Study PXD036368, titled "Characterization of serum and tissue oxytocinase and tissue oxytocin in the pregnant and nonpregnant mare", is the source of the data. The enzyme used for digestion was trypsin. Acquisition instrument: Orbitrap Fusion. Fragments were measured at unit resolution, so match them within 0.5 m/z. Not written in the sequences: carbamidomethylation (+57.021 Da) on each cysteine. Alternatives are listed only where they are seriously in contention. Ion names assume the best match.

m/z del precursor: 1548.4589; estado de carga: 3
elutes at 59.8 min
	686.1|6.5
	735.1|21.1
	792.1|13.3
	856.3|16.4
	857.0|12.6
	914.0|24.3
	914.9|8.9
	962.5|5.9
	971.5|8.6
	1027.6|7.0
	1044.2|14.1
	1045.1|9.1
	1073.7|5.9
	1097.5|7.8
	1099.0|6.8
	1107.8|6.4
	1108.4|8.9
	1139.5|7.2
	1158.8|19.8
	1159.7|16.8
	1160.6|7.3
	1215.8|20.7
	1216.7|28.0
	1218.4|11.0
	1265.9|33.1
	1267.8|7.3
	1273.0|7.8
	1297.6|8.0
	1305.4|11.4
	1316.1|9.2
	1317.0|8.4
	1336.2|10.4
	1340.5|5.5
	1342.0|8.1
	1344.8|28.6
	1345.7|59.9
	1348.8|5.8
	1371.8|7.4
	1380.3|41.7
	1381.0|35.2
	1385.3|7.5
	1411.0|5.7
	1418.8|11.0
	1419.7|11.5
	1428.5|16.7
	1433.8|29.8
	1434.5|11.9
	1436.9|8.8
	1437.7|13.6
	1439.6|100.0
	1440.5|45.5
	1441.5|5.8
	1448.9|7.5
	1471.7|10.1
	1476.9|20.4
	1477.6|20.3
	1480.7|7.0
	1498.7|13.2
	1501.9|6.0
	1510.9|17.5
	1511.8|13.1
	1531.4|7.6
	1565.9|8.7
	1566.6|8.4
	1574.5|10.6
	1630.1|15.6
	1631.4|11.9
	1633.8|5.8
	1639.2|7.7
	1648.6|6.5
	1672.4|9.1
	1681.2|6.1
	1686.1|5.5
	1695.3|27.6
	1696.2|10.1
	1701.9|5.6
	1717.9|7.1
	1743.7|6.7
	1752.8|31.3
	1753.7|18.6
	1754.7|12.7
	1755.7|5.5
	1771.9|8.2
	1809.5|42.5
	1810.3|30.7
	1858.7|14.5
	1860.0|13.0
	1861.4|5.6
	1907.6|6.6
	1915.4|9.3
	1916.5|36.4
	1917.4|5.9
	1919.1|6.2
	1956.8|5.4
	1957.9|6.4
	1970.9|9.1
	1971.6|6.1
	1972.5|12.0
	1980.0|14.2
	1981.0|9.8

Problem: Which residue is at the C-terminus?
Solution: Arginine, R.

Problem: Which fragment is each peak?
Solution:
y11: 1371.8
y12^2: 735.1
y13^2: 792.1
y15^2: 914.0
y19^2: 1158.8
y21^2: 1265.9
y22^2: 1316.1
y23^2: 1344.8
y24^2: 1380.3
y25^2: 1436.9
y27^2: 1574.5
y29^2: 1695.3
y30^2: 1752.8
y32^2: 1858.7
y33^2: 1915.4
y38^3: 1476.9
b9: 1027.6
b15: 1771.9
b27^2: 1531.4
y17^2 or y27-18^3: 1044.2

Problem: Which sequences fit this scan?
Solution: TNIPFLQNVLNNQQFLAGTVDTQFIDENPELFQLRPAQNR [99%]

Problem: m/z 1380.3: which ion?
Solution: Identity of m/z 1380.3: y24^2 - the last 24 residues (AGTVDTQFIDENPELFQLRPAQNR), charge 2+.